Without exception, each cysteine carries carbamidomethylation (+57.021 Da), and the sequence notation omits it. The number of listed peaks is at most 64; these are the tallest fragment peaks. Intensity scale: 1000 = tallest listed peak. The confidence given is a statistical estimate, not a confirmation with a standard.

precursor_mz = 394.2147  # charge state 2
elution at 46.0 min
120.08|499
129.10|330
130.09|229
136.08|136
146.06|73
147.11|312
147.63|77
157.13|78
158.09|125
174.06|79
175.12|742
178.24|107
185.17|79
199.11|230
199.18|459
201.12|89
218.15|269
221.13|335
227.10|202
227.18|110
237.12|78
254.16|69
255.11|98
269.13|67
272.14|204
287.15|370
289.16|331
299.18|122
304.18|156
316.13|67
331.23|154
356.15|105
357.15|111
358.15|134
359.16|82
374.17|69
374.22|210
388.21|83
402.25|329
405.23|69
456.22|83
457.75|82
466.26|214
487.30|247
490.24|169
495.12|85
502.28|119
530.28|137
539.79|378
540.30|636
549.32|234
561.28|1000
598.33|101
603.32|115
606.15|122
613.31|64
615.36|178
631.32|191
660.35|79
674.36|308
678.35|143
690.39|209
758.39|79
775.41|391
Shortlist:
#1 RQ(+0.98)VGNGR, 30%
Peaks accounted for:
158.09: y1-17
175.12: y1
269.13: b2-17
502.28: y5
613.31: b6
631.32: y6

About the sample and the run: The sample was prepared from Moorella thermoacetica ATCC 39073. For digestion, trypsin was used. Instrument used: Orbitrap Fusion Lumos. Fragmentation used: HCD.